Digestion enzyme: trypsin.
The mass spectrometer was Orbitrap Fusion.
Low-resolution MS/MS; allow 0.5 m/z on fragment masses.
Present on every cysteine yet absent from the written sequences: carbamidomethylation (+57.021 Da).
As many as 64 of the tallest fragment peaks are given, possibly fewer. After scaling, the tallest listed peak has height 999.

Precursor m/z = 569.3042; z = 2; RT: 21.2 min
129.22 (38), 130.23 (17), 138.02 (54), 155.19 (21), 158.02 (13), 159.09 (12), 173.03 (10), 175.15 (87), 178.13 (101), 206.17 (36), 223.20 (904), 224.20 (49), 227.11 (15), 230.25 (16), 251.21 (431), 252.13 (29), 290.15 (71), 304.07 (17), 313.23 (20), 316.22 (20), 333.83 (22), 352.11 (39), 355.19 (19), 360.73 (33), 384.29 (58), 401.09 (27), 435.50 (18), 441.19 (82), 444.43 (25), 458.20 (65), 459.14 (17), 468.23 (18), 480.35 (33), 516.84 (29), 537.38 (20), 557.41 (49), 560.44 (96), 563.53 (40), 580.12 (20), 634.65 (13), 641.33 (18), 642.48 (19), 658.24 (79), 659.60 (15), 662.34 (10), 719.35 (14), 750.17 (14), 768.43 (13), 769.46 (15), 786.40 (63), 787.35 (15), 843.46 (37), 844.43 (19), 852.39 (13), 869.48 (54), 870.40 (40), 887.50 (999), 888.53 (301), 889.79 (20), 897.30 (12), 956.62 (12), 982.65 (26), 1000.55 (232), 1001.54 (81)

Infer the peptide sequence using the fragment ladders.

For precursor m/z 569.3042 and charge 2+: neutral mass 1136.594 Da.

The y ladder begins at 19.018 (water plus a proton) and is read from the C-terminus:
y1 175.15: +156.13 = R
y3 401.09: +225.94 = a mass that would fit E + P, or L/I + L/I
y4 458.20: +57.11 = G
y5 557.41: +99.21 = V
y6 658.24: +100.83 = T
y7 786.40: +128.16 = K/Q
y8 887.50: +101.10 = T
y9 1000.55: +113.05 = L/I
The last y ion falls 137.05 short of MH+, which corresponds to H

The b ions, taken from the N-terminus, build up from a proton (1.007):
b2 251.21: +250.20 = a mass that would fit H + L/I, or S + Y
b3 352.11: +100.90 = T
b4 480.35: +128.24 = K/Q

The steps fix HLT(K/Q)TVG<gap 225.94>R, where a mass stands for residues that they leave open. Each L may be isoleucine.

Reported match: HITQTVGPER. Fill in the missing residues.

- PE: calculated 226.095, observed 225.94
Whole peptide: calculated 1136.594 Da, measured 1136.594.

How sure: firm
Annotated peaks: 175.15 y(1) | 223.20 a(2) | 251.21 b(2) | 352.11 b(3) | 384.29 y(3)-NH3 | 401.09 y(3) | 441.19 y(4)-NH3 | 444.43 y(8)++ | 458.20 y(4) | 459.14 y(4) M+1 | 480.35 b(4) | 557.41 y(5) | 560.44 parent-H2O++ | 658.24 y(6) | 786.40 y(7) | 787.35 y(7) M+1 | 869.48 y(8)-H2O | 887.50 y(8) | 888.53 y(8) M+1 | 982.65 y(9)-H2O | 1000.55 y(9) | 1001.54 y(9) M+1